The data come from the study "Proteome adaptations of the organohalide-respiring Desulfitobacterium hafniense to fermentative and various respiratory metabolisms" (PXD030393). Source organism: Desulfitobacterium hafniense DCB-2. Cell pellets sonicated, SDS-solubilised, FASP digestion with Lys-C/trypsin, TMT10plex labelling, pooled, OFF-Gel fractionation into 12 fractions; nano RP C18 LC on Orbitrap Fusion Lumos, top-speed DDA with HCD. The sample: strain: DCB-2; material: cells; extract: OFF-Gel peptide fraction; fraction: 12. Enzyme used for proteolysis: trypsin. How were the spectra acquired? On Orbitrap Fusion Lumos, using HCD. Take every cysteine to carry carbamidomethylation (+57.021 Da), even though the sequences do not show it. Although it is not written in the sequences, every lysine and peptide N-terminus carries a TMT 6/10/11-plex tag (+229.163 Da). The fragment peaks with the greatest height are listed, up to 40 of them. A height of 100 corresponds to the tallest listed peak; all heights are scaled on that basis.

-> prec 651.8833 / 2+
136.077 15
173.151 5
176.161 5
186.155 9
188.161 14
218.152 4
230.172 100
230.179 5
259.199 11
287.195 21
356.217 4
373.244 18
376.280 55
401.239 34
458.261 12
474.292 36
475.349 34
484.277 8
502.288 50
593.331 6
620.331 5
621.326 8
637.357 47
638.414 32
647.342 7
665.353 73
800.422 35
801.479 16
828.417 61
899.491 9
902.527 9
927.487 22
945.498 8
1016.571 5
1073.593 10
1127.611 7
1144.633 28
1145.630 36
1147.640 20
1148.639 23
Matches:
1) GNTYYVK, 0.99
Mods: only the fixed ones
Molecular formula: C55[13C]8H97N11[15N]2O16
Protein match: Methylated DNA-protein cysteine methyltransferase (Dhaf_2320, B8FTB7)
Order not shown by the fragments: none
Fragment ions:
136.077 15 [imm(Y)]
173.151 5 [unassigned]
176.161 5 [unassigned]
186.155 9 [unassigned]
188.161 14 [unassigned]
218.152 4 [unassigned]
230.172 100 [whole tag]
230.179 5 [unassigned]
259.199 11 [a1]
287.195 21 [b1]
356.217 4 [unassigned]
373.244 18 [a2]
376.280 55 [y1]
401.239 34 [b2]
458.261 12 [unassigned]
474.292 36 [a3]
475.349 34 [y2]
484.277 8 [b3-H2O]
502.288 50 [b3]
593.331 6 [unassigned]
620.331 5 [unassigned]
621.326 8 [unassigned]
637.357 47 [a4]
638.414 32 [y3]
647.342 7 [b4-H2O]
665.353 73 [b4]
800.422 35 [a5]
801.479 16 [y4]
828.417 61 [b5]
899.491 9 [a6]
902.527 9 [y5]
927.487 22 [b6]
945.498 8 [unassigned]
1016.571 5 [y6]
1073.593 10 [unassigned]
1127.611 7 [unassigned]
1144.633 28 [unassigned]
1145.630 36 [unassigned]
1147.640 20 [unassigned]
1148.639 23 [unassigned]